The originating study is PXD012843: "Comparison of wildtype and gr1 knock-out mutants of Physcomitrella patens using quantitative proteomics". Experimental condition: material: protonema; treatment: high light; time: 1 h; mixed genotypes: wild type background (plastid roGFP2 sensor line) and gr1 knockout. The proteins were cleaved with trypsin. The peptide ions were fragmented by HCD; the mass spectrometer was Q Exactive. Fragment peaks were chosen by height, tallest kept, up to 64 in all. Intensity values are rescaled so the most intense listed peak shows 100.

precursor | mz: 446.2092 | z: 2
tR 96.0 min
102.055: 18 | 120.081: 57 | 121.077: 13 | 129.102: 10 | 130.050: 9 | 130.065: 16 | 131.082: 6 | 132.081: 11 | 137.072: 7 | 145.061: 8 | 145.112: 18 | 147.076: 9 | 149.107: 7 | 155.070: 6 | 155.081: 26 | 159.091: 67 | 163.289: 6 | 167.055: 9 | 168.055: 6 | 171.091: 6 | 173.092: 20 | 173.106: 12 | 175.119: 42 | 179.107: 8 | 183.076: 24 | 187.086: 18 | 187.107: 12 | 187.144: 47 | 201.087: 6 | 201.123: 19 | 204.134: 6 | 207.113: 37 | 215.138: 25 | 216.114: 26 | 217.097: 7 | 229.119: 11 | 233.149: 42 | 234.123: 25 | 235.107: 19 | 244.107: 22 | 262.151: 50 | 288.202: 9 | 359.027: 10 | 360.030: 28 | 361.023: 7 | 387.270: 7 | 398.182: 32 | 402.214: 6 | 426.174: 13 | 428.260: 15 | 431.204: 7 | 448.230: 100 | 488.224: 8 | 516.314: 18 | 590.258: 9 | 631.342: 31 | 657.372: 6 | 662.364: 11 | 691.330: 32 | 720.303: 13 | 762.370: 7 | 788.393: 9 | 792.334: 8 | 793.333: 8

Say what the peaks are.
- 175.119: y1
- 262.151: y2
- 448.230: y3
- 691.330: y5
- 762.370: y6
- 201.087: b2
- 431.204: y3-17
- 183.076: b2-18
- 426.174: b4-18
- 102.055: a1
- 173.092: a2
- 159.091: Imm-W

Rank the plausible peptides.
EAGWWSR [probable]

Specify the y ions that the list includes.
y1, y2, y3, y5 and y6.

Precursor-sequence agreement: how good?
Error in ppm: +0.4 (calculated m/z 446.2090).

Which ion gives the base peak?
The peak at m/z 448.230 comes from y3, that is, the last 3 residues (WSR), charge 1+.